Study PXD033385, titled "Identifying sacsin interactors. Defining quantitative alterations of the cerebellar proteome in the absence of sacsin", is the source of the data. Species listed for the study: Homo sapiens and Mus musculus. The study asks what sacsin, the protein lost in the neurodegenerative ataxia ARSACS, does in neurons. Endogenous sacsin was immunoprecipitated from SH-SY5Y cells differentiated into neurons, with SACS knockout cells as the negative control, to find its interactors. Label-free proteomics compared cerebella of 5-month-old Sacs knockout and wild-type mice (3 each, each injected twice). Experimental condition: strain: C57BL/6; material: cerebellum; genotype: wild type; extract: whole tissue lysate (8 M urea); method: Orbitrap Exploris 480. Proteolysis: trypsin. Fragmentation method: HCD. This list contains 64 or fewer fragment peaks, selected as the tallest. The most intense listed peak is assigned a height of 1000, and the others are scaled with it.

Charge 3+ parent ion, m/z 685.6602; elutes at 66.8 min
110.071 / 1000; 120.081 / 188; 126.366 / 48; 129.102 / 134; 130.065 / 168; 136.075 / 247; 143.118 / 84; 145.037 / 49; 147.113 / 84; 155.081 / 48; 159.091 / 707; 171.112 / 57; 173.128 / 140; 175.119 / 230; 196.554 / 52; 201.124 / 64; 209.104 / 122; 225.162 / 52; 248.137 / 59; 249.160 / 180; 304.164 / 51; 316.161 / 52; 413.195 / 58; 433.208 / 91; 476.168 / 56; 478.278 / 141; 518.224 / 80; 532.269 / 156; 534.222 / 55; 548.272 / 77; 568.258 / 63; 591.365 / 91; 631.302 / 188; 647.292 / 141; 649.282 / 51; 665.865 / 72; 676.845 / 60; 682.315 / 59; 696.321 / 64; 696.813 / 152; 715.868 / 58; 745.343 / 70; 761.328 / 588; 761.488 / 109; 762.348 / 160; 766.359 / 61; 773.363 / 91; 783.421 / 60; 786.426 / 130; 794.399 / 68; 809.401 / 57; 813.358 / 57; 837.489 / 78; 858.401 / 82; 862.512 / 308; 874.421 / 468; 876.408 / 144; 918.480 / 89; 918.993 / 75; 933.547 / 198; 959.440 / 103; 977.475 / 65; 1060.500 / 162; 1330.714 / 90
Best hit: LYDGVSATSTWLNDVEER (high, 99%)
Mods: none | Formula: C89H135N23O33 | Monoisotopic mass: 2053.9593 Da | Precursor mass error: -0.2 ppm | Matched intensity: 38% | Bond coverage: 9 of 17 | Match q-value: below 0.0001 | Species: Mus musculus
Peak annotations:
110.071 / 1000 none; 120.081 / 188 none; 126.366 / 48 none; 129.102 / 134 none; 130.065 / 168 none; 136.075 / 247 imm Y; 143.118 / 84 none; 145.037 / 49 none; 147.113 / 84 none; 155.081 / 48 none; 159.091 / 707 imm W; 171.112 / 57 none; 173.128 / 140 none; 175.119 / 230 y(1); 196.554 / 52 none; 201.124 / 64 none; 209.104 / 122 none; 225.162 / 52 none; 248.137 / 59 none; 249.160 / 180 a(2); 304.164 / 51 y(2); 316.161 / 52 none; 413.195 / 58 none; 433.208 / 91 y(3); 476.168 / 56 none; 478.278 / 141 none; 518.224 / 80 none; 532.269 / 156 y(4); 534.222 / 55 none; 548.272 / 77 b(5); 568.258 / 63 none; 591.365 / 91 none; 631.302 / 188 none; 647.292 / 141 y(5); 649.282 / 51 none; 665.865 / 72 none; 676.845 / 60 none; 682.315 / 59 none; 696.321 / 64 none; 696.813 / 152 none; 715.868 / 58 none; 745.343 / 70 y(13)-H2O^2+; 761.328 / 588 y(6); 761.488 / 109 none; 762.348 / 160 none; 766.359 / 61 none; 773.363 / 91 none; 783.421 / 60 none; 786.426 / 130 none; 794.399 / 68 none; 809.401 / 57 none; 813.358 / 57 none; 837.489 / 78 none; 858.401 / 82 none; 862.512 / 308 none; 874.421 / 468 y(7); 876.408 / 144 b(9)-H2O; 918.480 / 89 none; 918.993 / 75 none; 933.547 / 198 none; 959.440 / 103 none; 977.475 / 65 b(10)-H2O; 1060.500 / 162 y(8); 1330.714 / 90 none